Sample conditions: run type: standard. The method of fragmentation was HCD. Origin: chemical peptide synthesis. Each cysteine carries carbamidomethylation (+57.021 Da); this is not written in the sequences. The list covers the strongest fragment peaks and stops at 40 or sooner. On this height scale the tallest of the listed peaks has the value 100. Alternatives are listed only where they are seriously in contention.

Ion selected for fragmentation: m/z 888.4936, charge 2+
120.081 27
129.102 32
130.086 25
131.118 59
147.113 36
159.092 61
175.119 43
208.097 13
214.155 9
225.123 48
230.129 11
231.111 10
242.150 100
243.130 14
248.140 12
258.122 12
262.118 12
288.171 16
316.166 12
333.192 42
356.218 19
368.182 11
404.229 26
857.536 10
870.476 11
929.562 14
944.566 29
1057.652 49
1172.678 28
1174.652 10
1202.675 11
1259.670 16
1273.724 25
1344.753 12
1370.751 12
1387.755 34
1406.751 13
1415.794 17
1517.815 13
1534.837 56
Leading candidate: IQFNTDLSLRAIAWK (0.99)
Modified residues: none
Mass error: -0.2 ppm
Matched intensity: 72%
Cleavages seen: 11 of 14
Precursor neutral mass: 1774.973 Da
Stretches of unproven order: I1-Q2, L9-A11
Fragment matches: 147.113 y1, 333.192 y2, 404.229 y3, 857.536 y7, 944.566 y8, 1057.652 y9, 1172.678 y10, 1273.724 y11, 1387.755 y12, 1534.837 y13, 242.150 b2, 1259.670 b11, 129.102 y1-18, 130.086 y1-17, 316.166 y2-17, 1370.751 y12-17, 1517.815 y13-17, 225.123 b2-17, 214.155 a2, 230.129 internal AW-28, 258.122 internal AW, 262.118 internal FN, 120.081 imm. F, 159.092 imm. W